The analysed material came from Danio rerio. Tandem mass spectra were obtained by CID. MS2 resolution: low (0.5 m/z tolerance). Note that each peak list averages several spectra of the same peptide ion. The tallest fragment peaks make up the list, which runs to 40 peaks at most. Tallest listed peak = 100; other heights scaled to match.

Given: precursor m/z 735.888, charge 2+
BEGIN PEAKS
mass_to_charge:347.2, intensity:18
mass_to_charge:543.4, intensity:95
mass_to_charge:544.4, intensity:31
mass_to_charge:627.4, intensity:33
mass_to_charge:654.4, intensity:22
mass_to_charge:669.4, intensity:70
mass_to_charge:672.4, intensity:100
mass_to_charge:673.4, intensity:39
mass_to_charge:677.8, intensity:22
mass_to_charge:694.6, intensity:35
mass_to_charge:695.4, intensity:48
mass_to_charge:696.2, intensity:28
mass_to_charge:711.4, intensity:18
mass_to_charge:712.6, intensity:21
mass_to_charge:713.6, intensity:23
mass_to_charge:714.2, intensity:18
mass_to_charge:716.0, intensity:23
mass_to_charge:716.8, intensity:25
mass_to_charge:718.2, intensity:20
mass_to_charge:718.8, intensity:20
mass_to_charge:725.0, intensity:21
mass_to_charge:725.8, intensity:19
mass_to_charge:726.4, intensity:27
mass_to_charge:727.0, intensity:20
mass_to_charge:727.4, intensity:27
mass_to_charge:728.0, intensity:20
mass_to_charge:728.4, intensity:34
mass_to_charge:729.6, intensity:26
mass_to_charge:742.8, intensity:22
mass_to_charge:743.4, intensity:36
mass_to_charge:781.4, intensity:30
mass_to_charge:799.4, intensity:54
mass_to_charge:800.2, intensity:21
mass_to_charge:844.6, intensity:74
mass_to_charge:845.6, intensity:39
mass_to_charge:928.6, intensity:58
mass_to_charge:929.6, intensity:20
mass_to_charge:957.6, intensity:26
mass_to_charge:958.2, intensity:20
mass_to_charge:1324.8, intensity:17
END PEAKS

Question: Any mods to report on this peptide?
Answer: No modifications to list.

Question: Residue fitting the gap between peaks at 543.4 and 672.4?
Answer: A residue mass of 129.0, that of glutamate (E), matches the observed gap of 129.0.

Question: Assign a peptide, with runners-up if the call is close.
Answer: {"AEIAEITAEPVAEK": "confident, 99%"}

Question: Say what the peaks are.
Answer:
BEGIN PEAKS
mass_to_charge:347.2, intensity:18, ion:y3
mass_to_charge:543.4, intensity:95, ion:y5
mass_to_charge:544.4, intensity:31, ion:y5 iso1
mass_to_charge:627.4, intensity:33, ion:b6
mass_to_charge:654.4, intensity:22, ion:y6-H2O
mass_to_charge:669.4, intensity:70, ion:?
mass_to_charge:672.4, intensity:100, ion:y6
mass_to_charge:673.4, intensity:39, ion:y6 iso1
mass_to_charge:677.8, intensity:22, ion:?
mass_to_charge:694.6, intensity:35, ion:?
mass_to_charge:695.4, intensity:48, ion:?
mass_to_charge:696.2, intensity:28, ion:?
mass_to_charge:711.4, intensity:18, ion:?
mass_to_charge:712.6, intensity:21, ion:?
mass_to_charge:713.6, intensity:23, ion:?
mass_to_charge:714.2, intensity:18, ion:?
mass_to_charge:716.0, intensity:23, ion:?
mass_to_charge:716.8, intensity:25, ion:?
mass_to_charge:718.2, intensity:20, ion:?
mass_to_charge:718.8, intensity:20, ion:?
mass_to_charge:725.0, intensity:21, ion:?
mass_to_charge:725.8, intensity:19, ion:?
mass_to_charge:726.4, intensity:27, ion:y7-NH3
mass_to_charge:727.0, intensity:20, ion:precursor-H2O++
mass_to_charge:727.4, intensity:27, ion:?
mass_to_charge:728.0, intensity:20, ion:?
mass_to_charge:728.4, intensity:34, ion:b7
mass_to_charge:729.6, intensity:26, ion:?
mass_to_charge:742.8, intensity:22, ion:?
mass_to_charge:743.4, intensity:36, ion:y7
mass_to_charge:781.4, intensity:30, ion:b8-H2O
mass_to_charge:799.4, intensity:54, ion:b8
mass_to_charge:800.2, intensity:21, ion:?
mass_to_charge:844.6, intensity:74, ion:y8
mass_to_charge:845.6, intensity:39, ion:y8 iso1
mass_to_charge:928.6, intensity:58, ion:b9
mass_to_charge:929.6, intensity:20, ion:b9 iso1
mass_to_charge:957.6, intensity:26, ion:y9
mass_to_charge:958.2, intensity:20, ion:?
mass_to_charge:1324.8, intensity:17, ion:b13
END PEAKS

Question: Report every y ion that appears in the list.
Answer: y3, y5, y6, y7, y8 and y9.

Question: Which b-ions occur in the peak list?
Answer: b6, b7, b8, b9 and b13.